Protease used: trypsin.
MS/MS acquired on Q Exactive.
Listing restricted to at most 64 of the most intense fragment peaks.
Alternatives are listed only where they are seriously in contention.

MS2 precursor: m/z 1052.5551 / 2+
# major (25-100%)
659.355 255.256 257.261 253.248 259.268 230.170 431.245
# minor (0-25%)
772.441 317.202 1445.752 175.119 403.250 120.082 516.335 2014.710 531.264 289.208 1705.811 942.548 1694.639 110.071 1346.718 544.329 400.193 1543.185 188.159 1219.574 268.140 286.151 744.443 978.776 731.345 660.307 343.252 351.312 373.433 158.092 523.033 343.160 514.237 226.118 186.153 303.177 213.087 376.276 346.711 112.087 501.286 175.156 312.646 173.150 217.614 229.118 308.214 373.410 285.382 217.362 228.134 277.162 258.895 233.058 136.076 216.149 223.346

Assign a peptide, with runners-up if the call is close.
[TMT6plex]-SNLDLLGFGINAENNQR (99%)

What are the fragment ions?
175.119 y1, 303.177 y2, 531.264 y4, 660.307 y5, 731.345 y6, 1219.574 y11, 1445.752 y13, 317.202 b1, 431.245 b2, 544.329 b3, 659.355 b4, 772.441 b5, 942.548 b7, 158.092 y1-NH3, 286.151 y2-NH3, 400.193 y3-NH3, 514.237 y4-NH3, 289.208 a1, 403.250 a2, 516.335 a3, 744.443 a5, 228.134 internal NL, 229.118 internal LD, 343.160 internal NLD, 112.087 Imm-R-NH3, 120.082 Imm-F, 230.170 intact tag

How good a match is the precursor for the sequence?
The m/z should be 1052.5529 in theory, so the error is +2.1 ppm.